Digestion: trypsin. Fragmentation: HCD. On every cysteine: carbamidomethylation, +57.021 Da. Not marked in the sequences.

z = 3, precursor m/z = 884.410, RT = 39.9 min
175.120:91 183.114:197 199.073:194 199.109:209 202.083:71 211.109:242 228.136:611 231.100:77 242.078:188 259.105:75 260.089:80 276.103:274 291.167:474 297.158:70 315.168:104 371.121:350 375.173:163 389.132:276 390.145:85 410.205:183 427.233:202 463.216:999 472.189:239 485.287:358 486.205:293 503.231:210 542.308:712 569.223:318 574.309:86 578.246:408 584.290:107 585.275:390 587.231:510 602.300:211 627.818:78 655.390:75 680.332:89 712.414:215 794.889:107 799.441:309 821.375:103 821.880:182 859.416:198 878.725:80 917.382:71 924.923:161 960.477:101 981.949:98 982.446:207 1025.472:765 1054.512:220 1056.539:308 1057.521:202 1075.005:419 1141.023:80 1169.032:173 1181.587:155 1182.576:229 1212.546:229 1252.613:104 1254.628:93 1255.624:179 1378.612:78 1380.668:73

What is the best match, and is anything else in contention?
* LNSGMVSNMEGTAGGERPSVVN(+0.98)GDSGK (99%)

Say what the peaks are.
mz,ion
463.216,y5+
1025.472,y21++
228.136,b2+
291.167,y3+
1075.005,y22++
578.246,y6+
585.275,b6-NH3+
486.205,b5-NH3+
276.103,internal SGM
211.109,b2-NH3+
1212.546,y25++
602.300,b6+
503.231,b5+
982.446,y20++ isotope
859.416,y18++
242.078,internal GDS-H2O
1169.032,y24++
375.173,internal SGMV
924.923,y19++
584.290,b6-H2O+
794.889,y17++
315.168,b3+
960.477,y10+
981.949,y20++
680.332,y14++
574.309,a6+
390.145,internal NSGM
878.725,precursor-NH3+++
260.089,internal GDS
259.105,internal NSG
202.083,internal NS
917.382,b9-NH3+
297.158,b3-H2O+